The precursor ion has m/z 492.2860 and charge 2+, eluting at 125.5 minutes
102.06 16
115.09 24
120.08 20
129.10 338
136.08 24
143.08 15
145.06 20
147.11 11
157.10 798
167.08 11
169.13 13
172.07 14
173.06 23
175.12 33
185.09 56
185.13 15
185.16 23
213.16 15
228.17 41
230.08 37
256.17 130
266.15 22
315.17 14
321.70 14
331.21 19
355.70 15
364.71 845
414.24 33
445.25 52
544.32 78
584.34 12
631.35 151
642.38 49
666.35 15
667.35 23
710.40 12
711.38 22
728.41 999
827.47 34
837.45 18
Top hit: (+43.01)-LVPSVNGVR, 0.99
Calculated mass: 982.5560 Da | Precursor mass error: +1.5 ppm | Protein: C-1-tetrahydrofolate synthase, cytoplasmic (MTHFD1, P11586) | Location: 479-487 | Taxon: Homo sapiens | Residues the ladder does not order: G7-V8
Peaks accounted for: 175.12: y1; 331.21: y3; 445.25: y4; 544.32: y5; 631.35: y6; 728.41: y7; 364.71: y7++; 827.47: y8; 414.24: y8++; 157.10: b1; 256.17: b2; 711.38: y7-NH3; 355.70: y7-H2O++; 129.10: a1; 228.17: a2; 167.08: int. PS-H2O; 172.07: int. NG; 185.09: int. PS

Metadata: Sample from Homo sapiens. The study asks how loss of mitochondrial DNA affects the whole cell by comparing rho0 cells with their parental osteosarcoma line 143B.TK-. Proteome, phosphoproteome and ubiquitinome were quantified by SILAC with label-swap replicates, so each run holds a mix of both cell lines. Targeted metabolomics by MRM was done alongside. Experimental condition: material: cells; strain: 143B.TK- and its rho0 derivative (mixed); method: SILAC labelling, Q Exactive; silac mix: rho0 cells versus parental 143B.TK- cells. Digestion of the proteins employed trypsin. Fragmentation by HCD.